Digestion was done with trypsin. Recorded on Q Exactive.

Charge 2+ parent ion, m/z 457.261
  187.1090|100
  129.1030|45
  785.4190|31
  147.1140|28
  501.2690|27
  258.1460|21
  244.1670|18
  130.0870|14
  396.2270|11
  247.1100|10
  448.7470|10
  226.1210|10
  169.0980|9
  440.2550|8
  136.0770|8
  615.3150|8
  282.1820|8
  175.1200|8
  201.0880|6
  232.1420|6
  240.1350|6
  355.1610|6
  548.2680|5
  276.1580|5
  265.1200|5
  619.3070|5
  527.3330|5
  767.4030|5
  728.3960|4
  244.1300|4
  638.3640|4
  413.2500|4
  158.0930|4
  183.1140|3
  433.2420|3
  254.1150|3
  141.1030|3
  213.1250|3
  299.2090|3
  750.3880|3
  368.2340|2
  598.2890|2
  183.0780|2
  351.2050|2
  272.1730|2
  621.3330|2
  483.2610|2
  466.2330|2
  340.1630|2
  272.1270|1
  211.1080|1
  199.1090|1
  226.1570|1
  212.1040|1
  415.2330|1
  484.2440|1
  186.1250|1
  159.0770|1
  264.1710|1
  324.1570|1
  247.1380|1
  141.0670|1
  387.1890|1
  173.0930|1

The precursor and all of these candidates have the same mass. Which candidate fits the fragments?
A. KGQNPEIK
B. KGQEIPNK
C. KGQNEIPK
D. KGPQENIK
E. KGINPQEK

(E)
Matching the b and y ions to the spectrum gives 5 for A, 5 for B, 6 for C, 5 for D and 11 for E.

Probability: 99%
Explained peaks:
129.1030: y1-H2O
130.0870: y1-NH3
147.1140: y1
169.0980: b2-NH3
186.1250: b2
212.1040: int. NP
226.1210: int. PQ
258.1460: y2-H2O
276.1580: y2
282.1820: b3-NH3
299.2090: b3
340.1630: int. NPQ
355.1610: int. PQE
387.1890: y3-NH3
396.2270: b4-NH3
413.2500: b4
448.7470: parent-NH3++
483.2610: y4-H2O
484.2440: y4-NH3
501.2690: y4
598.2890: y5-NH3
615.3150: y5
621.3330: b6-NH3
638.3640: b6
728.3960: y6
750.3880: b7-NH3
767.4030: b7
785.4190: y7